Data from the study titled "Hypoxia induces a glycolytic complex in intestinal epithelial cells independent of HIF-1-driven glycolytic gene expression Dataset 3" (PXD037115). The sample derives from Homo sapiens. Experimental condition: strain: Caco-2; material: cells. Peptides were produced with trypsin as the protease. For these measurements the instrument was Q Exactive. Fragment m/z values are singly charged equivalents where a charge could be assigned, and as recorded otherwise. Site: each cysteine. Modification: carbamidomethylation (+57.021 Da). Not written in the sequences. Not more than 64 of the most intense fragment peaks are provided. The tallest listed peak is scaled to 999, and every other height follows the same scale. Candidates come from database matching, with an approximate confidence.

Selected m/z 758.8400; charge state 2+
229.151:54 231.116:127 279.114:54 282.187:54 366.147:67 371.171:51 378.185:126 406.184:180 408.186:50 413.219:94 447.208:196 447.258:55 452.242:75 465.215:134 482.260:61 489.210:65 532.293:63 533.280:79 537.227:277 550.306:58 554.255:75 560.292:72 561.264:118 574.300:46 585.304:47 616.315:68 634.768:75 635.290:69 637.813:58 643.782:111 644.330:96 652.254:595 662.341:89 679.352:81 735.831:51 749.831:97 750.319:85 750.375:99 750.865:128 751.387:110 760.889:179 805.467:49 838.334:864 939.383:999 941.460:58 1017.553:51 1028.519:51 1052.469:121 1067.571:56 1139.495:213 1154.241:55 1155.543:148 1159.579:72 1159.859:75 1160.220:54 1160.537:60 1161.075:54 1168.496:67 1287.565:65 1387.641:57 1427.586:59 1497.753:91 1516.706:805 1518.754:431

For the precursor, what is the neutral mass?
It comes to 1515.665 Da, via (m/z − 1.00728) × 2.

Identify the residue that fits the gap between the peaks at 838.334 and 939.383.
The difference is 101.049, which corresponds to threonine (T), residue mass 101.048.

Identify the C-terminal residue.
Residue: arginine (R).

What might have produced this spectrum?
VMFSLTWDMACR
Estimated probability: 0.99

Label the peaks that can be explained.
231.12: b2, 279.11: MF internal, 366.15: MFS internal, 378.19: b3, 406.18: y3, 447.21: b4-H2O, 465.22: b4, 537.23: y4, 560.29: b5-H2O, 643.78: y10++, 652.25: y5, 679.35: b6, 749.83: precursor-H2O++, 750.32: precursor-NH3++, 838.33: y6, 939.38: y7, 1052.47: y8, 1139.50: y9

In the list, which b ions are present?
b2, b3, b4 and b6.

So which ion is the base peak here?
The annotation at m/z 939.383 is y7, which stands for the last 7 residues (TWDMACR), charge 1+.

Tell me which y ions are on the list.
y3, y4, y5, y6, y7, y8, y9 and y10.

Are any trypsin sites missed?
Missed cleavages: none.